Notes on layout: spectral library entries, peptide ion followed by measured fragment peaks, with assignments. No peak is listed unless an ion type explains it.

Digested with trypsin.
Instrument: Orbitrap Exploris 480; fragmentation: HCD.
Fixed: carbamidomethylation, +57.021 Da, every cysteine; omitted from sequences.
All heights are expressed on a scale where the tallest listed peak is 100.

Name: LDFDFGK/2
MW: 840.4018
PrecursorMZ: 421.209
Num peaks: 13
120.081 100 Imm-F
129.102 69 y1-H2O
130.086 22 y1-NH3
147.113 40 y1
186.123 10 y2-H2O
201.123 36 a2
204.134 29 y2
229.118 15 b2
351.202 47 y3
378.129 18 DFD internal
466.229 17 y4
613.297 28 y5
728.324 39 y6
Estimated confidence: secure

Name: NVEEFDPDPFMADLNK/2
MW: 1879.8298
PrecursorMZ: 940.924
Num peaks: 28
120.081 33 Imm-F
129.102 17 y1-H2O
147.113 10 y1
186.124 100 a2
197.092 6 b2-NH3
201.124 6 VE-CO internal
213.087 13 DP internal
214.119 64 b2
229.119 7 VE internal
231.098 7 EE-CO internal
241.082 10 EE-H2O internal
245.129 6 PF internal
259.093 24 EE internal
261.157 14 y2
263.103 11 FD internal
326.134 7 b3-NH3
343.161 35 b3
374.239 9 y3
472.204 20 b4
489.267 16 y4
521.187 7 EEFD internal
560.304 19 y5
562.233 18 PFMAD internal
691.344 16 y6
935.465 75 y8
1147.545 73 y10
1262.573 17 y11
1409.641 9 y12
Estimated confidence: secure